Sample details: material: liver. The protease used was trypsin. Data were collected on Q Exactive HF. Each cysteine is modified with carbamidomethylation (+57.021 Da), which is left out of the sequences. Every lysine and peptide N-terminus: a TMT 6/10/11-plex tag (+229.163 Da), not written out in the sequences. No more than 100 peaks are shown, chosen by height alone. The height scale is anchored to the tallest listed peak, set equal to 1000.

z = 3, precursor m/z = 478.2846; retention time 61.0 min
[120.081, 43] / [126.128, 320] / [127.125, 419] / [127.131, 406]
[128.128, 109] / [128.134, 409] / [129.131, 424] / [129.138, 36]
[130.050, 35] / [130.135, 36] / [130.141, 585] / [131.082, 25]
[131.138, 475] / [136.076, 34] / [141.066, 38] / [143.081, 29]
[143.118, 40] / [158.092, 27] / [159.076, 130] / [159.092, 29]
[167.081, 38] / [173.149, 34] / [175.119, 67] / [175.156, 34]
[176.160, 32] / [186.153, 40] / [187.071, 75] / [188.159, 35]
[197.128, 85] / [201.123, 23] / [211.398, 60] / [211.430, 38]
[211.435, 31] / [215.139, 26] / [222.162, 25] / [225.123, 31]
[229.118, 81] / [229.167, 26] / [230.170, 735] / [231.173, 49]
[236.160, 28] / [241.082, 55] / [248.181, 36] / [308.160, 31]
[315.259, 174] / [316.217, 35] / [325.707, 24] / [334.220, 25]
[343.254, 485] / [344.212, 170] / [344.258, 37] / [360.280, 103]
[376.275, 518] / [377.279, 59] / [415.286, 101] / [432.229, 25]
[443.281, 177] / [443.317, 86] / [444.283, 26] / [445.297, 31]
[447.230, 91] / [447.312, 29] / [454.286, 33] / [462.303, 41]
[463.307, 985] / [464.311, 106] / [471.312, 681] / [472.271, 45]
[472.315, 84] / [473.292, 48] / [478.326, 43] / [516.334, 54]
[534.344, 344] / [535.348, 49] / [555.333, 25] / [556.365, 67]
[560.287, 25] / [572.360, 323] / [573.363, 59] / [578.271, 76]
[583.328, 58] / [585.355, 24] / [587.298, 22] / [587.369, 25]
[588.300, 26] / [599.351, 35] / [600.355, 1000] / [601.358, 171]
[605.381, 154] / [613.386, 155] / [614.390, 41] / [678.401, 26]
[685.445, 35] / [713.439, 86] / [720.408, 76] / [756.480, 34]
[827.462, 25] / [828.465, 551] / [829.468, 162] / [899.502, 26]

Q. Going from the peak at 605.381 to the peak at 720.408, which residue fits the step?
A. A gap of 115.027 fits aspartate (D), residue mass 115.027.

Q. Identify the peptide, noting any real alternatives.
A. {"LQELDAASK": "99%"}

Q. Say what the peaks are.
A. y1 +K (376.28), y2 +S (463.31), y3 +A (534.34), y4 +A (605.38), y5 +D (720.41), b1 +L (343.25), b2 +Q (471.31), b3 +E (600.36), b4 +L (713.44), b5 +D (828.47), b6 +A (899.50), y2-H2O (445.30), y3-H2O (516.33), y4-H2O (587.37), b2-NH3 (454.29), b3-NH3 (583.33), a1 (315.26), a2 (443.32), a3 (572.36), a4 (685.45), int(AS-CO) (131.08), int(AS-H2O) (141.07), int(AA) (143.08), int(AS) (159.08), int(DA) (187.07), int(LD-CO) (201.12), int(LD) (229.12), intact tag (230.17), reporter ion (126.13), reporter ion (127.13), reporter ion (127.13), reporter ion (128.13), reporter ion (128.13), reporter ion (129.13), reporter ion (129.14), reporter ion (130.14), reporter ion (130.14), reporter ion (131.14), intact tag 13C (231.17), b1 13C (344.26), y1 13C (377.28), y2 13C (464.31), b2 13C (472.32), y3 13C (535.35), a3 13C (573.36), b3 13C (601.36), b5 13C (829.47)

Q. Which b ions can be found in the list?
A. b1, b2, b3, b4, b5 and b6.

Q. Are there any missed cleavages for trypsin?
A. None were missed.